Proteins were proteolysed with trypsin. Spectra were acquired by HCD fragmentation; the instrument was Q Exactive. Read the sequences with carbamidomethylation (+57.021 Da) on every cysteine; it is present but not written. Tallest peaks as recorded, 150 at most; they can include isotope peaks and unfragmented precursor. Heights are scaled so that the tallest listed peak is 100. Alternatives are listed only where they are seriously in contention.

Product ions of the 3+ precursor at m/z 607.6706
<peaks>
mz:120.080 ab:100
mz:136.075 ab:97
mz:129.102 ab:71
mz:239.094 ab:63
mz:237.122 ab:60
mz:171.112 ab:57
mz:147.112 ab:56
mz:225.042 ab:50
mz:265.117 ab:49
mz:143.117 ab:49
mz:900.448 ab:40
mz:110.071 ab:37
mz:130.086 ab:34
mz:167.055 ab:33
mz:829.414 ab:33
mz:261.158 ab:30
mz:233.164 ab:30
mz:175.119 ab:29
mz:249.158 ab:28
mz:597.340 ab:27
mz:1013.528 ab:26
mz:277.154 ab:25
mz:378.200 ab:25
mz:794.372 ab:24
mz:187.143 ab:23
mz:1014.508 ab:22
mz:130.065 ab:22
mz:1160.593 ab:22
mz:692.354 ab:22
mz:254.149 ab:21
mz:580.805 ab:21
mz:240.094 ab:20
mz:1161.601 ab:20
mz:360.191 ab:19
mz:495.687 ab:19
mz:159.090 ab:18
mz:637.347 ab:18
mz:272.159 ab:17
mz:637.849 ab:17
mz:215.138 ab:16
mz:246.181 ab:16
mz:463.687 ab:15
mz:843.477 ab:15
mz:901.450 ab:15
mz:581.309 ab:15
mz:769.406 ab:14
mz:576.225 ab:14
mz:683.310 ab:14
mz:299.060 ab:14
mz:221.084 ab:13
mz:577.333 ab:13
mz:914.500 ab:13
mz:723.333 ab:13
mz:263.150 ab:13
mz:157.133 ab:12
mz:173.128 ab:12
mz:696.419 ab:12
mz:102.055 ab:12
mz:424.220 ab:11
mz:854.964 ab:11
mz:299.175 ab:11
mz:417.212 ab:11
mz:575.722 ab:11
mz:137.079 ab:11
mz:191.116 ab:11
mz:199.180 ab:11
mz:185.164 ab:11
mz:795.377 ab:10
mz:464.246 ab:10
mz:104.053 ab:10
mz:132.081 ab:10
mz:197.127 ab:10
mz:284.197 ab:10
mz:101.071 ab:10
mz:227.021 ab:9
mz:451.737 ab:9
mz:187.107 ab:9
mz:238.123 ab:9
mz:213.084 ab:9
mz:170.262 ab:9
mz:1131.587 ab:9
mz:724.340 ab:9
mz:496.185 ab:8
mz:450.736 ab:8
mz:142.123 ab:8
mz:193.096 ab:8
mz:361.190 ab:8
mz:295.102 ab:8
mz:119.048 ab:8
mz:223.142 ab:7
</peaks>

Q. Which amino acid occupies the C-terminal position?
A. Residue: lysine (K).

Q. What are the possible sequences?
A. LGLTYLFIAHDLSMVK
Confidence in the match: 99%
Alternatives: none

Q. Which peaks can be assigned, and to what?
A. 104.053 [imm. M], 110.071 [imm. H], 120.080 [imm. F], 129.102 [y(1)-H2O], 130.086 [y(1)-NH3], 136.075 [imm. Y], 137.079 [imm. Y isotope], 143.117 [a(2)], 147.112 [y(1)], 171.112 [b(2)], 246.181 [y(2)], 254.149 [int GLT-H2O], 272.159 [int GLT], 284.197 [b(3)], 360.191 [y(3)-NH3], 378.200 [int LTY], 424.220 [int YLF], 450.736 [y(8)++], 464.246 [y(4)], 577.333 [y(5)], 580.805 [y(10)++], 581.309 [y(10)++ isotope], 637.347 [y(11)++], 637.849 [y(11)++ isotope], 692.354 [y(6)], 769.406 [y(13)++], 829.414 [y(7)], 900.448 [y(8)], 901.450 [y(8) isotope], 1013.528 [y(9)], 1160.593 [y(10)], 1161.601 [y(10) isotope]

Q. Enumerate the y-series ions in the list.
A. y1, y2, y4, y5, y6, y7, y8, y9, y10, y11 and y13.

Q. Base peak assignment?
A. m/z 120.080 is labelled imm. F, which refers to the immonium ion of phenylalanine.